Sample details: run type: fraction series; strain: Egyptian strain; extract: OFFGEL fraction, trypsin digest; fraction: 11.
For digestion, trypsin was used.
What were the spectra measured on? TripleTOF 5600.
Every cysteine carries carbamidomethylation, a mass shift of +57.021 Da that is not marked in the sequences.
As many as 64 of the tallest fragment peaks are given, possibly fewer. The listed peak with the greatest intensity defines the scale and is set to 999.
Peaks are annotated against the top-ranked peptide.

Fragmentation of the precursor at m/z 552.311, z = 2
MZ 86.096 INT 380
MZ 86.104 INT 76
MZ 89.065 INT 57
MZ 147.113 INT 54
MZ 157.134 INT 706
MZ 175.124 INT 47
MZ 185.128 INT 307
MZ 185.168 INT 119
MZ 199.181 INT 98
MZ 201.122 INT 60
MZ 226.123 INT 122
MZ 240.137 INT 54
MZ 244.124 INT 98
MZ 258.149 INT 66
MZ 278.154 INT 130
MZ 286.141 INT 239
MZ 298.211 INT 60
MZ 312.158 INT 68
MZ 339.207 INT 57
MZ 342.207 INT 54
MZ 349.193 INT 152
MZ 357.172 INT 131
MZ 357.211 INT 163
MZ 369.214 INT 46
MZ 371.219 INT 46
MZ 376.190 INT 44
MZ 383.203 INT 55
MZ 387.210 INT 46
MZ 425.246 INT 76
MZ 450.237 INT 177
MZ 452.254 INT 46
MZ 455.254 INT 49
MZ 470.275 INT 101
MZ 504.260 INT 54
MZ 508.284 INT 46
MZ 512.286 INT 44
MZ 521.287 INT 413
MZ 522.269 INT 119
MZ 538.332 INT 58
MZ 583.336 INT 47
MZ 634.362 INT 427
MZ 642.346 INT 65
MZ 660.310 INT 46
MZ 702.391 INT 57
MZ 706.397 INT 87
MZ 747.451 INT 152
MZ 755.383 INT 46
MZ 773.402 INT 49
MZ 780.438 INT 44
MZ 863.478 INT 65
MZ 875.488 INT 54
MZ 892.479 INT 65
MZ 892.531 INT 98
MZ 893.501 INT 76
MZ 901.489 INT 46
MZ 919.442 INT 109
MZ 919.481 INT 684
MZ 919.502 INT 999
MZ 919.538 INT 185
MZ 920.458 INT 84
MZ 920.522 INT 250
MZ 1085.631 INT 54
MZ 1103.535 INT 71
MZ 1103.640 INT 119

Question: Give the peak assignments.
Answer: 147.113 (y1), 278.154 (y2), 349.193 (y3), 450.237 (y4), 634.362 (y6), 747.451 (y7), 919.502 (y9), 185.128 (b2), 357.172 (b4), 583.336 (b6), 901.489 (y9-H2O), 508.284 (y10-NH3^2+), 452.254 (b5-H2O), 157.134 (a2), 286.141 (internal-IGD), 298.211 (internal-LIA), 357.211 (internal-IATA), 86.096 (imm. L/I)

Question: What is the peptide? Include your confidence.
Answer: AIGDLIATAMK, almost certain

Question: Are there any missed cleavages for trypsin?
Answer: No site was missed.